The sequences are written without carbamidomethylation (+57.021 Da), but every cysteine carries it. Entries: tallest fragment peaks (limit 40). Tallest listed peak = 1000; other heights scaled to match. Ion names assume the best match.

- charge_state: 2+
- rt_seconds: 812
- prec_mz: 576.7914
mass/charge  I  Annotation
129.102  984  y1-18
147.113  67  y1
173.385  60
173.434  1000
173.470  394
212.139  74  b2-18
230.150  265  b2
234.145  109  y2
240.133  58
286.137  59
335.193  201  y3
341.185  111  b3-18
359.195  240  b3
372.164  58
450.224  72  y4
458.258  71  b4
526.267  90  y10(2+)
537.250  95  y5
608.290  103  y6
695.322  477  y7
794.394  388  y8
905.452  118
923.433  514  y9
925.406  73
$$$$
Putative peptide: TKEVSASDTSK, probability 99%
Formula: C46H81N13O21
Monoisotopic mass: 1151.5670 Da
Mass error: +1.1 ppm
Bonds covered: 10 of 10
Neutral mass: 1151.568 Da
Order not fixed by the main ion series: none

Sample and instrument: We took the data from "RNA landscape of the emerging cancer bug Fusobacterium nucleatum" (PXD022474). Sample organism: Fusobacterium nucleatum subsp. nucleatum ATCC 23726. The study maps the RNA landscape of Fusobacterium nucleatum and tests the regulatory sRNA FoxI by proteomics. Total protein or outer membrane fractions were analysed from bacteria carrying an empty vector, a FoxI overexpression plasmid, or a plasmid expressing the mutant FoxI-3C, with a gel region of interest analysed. Sample details: strain: ATCC 23726. Digest: trypsin. The fragmentation method was HCD, and the measurements were made on Orbitrap Fusion.